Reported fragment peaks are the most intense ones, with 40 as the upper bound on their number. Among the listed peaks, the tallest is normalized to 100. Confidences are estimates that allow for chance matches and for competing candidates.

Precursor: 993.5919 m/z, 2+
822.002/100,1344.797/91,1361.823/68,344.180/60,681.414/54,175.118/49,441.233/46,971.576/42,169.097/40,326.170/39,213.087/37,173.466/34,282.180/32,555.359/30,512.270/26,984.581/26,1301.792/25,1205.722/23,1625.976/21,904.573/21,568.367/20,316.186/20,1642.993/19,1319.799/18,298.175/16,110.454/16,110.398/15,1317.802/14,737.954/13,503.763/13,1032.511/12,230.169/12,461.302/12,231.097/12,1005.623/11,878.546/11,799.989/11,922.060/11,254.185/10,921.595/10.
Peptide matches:
1. [Acetyl]-TSLPALPEITPLRPGLIR (secure, 99%)
Modifications: acetylation on the N-terminus
Explained intensity: 77%
Cleavages seen: 10 of 17
Protein match: Metallo-beta-lactamase domain-containing protein (CTHT_0048770, G0SB38)
Protein positions: 2-19
Organism: Chaetomium thermophilum
Residues the ladder does not order: P7-E8, I9-T10, P11-R13, P14-I17
Ion assignments:
ion	m/z
y15^2	822.002
y12-NH3	1344.797
y12	1361.823
b3	344.180
y12^2	681.414
y1	175.118
b4	441.233
internal PA	169.097
b3-H2O	326.170
b2-H2O	213.087
internal LPA	282.180
y5	555.359
b5	512.270
prec-H2O^2	984.581
y15-NH3	1625.976
y8-NH3	904.573
y10^2	568.367
a3	316.186
y15	1642.993
internal SLP	298.175
y13^2	737.954
b2	231.097
y9-NH3	1005.623
y16^2	878.546
y17^2	922.060
y8	921.595

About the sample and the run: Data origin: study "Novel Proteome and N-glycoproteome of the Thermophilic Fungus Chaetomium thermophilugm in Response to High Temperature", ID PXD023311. Origin (species): Thermochaetoides thermophila. Conditions of this sample: strain: CGMCC 3.17990; material: mycelium; medium: CCM medium; time: 3 days growth; temperature: 30, 50 and 55 °C mixed in one TMT set; fraction: 8. Protein digestion was performed with trypsin. Instrument: Q Exactive Plus, HCD.